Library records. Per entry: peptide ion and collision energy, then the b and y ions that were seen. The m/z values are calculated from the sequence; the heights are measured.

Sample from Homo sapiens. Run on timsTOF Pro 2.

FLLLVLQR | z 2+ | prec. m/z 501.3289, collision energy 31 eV
261.1598 70 b2
374.2438 90 b3
416.2616 64 y3
515.3300 87 y4
628.4141 93 y5
741.4981 100 y6
854.5822 52 y7

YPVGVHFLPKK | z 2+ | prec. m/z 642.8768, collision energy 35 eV
275.2078 48 y2
360.1918 100 b3
372.2605 39 y3
417.2133 58 b4
485.3446 78 y4
516.2817 28 b5
632.4130 28 y5
653.3406 38 b6
769.4719 57 y6
800.4090 42 b7
868.5403 97 y7
913.4930 87 b8
925.5618 84 y8
1024.6302 28 y9
1121.6830 35 y10

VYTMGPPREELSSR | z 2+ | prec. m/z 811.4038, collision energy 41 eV
364.1867 55 b3
462.2671 79 y4
591.3097 73 y5
649.3014 51 b6
1031.4979 100 b9
1127.5803 62 y10
1160.5405 59 b10
1447.6886 53 b13

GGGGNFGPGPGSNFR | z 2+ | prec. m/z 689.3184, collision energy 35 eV
343.1360 29 b5
436.2303 16 y3
490.2045 55 b6
523.2623 29 y4
547.2260 22 b7
580.2838 26 y5
644.2787 19 b8
677.3365 50 y6
701.3002 40 b9
734.3580 40 y7
831.4108 88 y8
855.3744 20 b11
888.4323 100 y9
942.4064 11 b12
1035.5006 45 y10
1056.4493 41 b13
1149.5436 19 y11
1203.5178 4 b14

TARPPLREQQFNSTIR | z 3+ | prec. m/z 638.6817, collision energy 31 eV
329.1932 80 b3
389.2507 38 y3
461.2669 53 b8++
589.3254 35 b10++
590.3256 51 y5
636.3828 46 b6
639.8311 13 y10++
662.8597 49 b11++
719.8811 48 b12++
763.3972 49 b13++
793.4259 100 y13++
813.9210 67 b14++
865.4526 39 y7
870.4630 49 b15++
921.5265 34 b8
993.5112 14 y8
1122.5538 41 y9

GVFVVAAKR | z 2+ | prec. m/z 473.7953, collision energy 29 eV
303.2139 23 y2
304.1656 58 b3
374.2510 54 y3
403.2340 21 b4
445.2881 90 y4
502.3024 11 b5
544.3566 100 y5
573.3395 31 b6
643.4250 17 y6
790.4934 19 y7

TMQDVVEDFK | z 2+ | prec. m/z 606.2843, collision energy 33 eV
294.1812 70 y2
409.2082 83 y3
538.2507 68 y4
575.2494 77 b5
637.3192 100 y5
736.3876 61 y6
851.4146 43 y7
979.4731 82 y8

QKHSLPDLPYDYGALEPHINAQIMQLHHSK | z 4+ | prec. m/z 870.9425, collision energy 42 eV
371.2037 72 y3
460.2534 49 b8++
647.8250 10 b11++
729.3566 86 b12++
749.4053 78 y6
778.9094 37 y13++
793.3859 94 b14++
806.4155 88 b7
827.4357 50 y14++
849.9279 93 b15++
880.4458 61 y7
891.9570 100 y15++
919.4996 41 b8
948.4991 87 y16++
962.9756 12 b17++
984.0176 81 y17++
993.5298 54 y8
1012.5284 70 y18++
1031.5051 66 b18++
1094.0601 90 y19++
1121.5884 59 y9
1151.5735 73 y20++
1192.6255 9 y10
1233.1051 98 y21++
1244.6165 85 b22++
1281.6316 92 y22++
1306.6685 50 y11
1366.6787 74 b24++
1395.6870 47 y24++
1419.7526 49 y12
1444.2134 36 y25++

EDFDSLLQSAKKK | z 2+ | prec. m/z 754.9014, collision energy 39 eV
245.0768 89 b2
392.1452 100 b3
403.3027 32 y3
507.1722 89 b4
561.3719 52 y5
689.4304 44 y6
707.2883 50 b6
802.5145 46 y7
820.3723 51 b7
915.5986 44 y8
1002.6306 21 y9
1106.5000 17 b10
1117.6576 71 y10
1264.7260 45 y11
1362.6899 48 b12
1379.7529 46 y12

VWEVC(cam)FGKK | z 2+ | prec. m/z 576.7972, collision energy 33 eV
332.2292 95 y3
415.1976 80 b3
479.2976 43 y4
639.3283 80 y5
738.3967 100 y6
821.3651 90 b6
867.4393 56 y7
1053.5186 65 y8

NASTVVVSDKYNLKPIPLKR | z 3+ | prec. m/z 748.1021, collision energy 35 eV
374.1670 43 b4
572.3038 49 b6
742.9510 55 y12++
786.4670 76 y13++
836.0012 86 y14++
885.5355 51 y15++
935.0696 14 y16++
985.5935 52 y17++
1029.1095 100 y18++
1064.6281 55 y19++

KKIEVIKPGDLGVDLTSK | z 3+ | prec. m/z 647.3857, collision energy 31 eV
448.2766 48 y4
499.3239 59 b4
551.2930 39 y11++
563.3035 46 y5
598.3923 85 b5
611.3819 62 b11++
615.3405 100 y12++
639.8926 33 b12++
662.3719 30 y6
671.8824 76 y13++
689.4268 73 b13++
711.4763 41 b6
719.3934 57 y7
721.4167 28 y14++
746.9403 45 b14++
785.9380 71 y15++
803.4824 52 b15++
832.4775 46 y8
839.5713 47 b7
854.0062 49 b16++
897.5222 45 b17++
906.5275 52 y17++
1004.5259 45 y10
1101.5786 84 y11
1229.6736 6 y12

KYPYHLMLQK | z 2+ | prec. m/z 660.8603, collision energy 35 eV
292.1656 100 b2
519.2960 48 y4
632.3800 73 y5
769.4389 98 y6
802.4246 57 b6
932.5023 85 y7
1029.5551 46 y8
1046.5492 67 b8
1174.6078 87 b9
1192.6183 45 y9